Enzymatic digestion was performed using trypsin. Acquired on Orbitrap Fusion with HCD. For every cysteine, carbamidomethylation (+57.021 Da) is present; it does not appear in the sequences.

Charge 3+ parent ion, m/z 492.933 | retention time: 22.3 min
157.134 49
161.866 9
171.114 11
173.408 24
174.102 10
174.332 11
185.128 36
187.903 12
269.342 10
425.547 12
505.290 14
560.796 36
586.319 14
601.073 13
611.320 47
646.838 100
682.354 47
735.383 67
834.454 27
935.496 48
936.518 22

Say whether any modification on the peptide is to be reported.
No, there is none to report.

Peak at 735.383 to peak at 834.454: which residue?
Between the peaks lies a gap of 99.071, matching valine (V), for which the residue mass is 99.068.

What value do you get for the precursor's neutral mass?
It is 1475.777 Da, since (m/z − 1.00728) × 3 gives that value.

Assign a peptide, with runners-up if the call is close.
LAATGQTVTEAMKR (99%)

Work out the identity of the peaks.
505.290	y4
735.383	y6
834.454	y7
935.496	y8
560.796	y10^2
611.320	y11^2
646.838	y12^2
682.354	y13^2
185.128	b2
157.134	a2

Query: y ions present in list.
y4, y6, y7, y8, y10, y11, y12 and y13.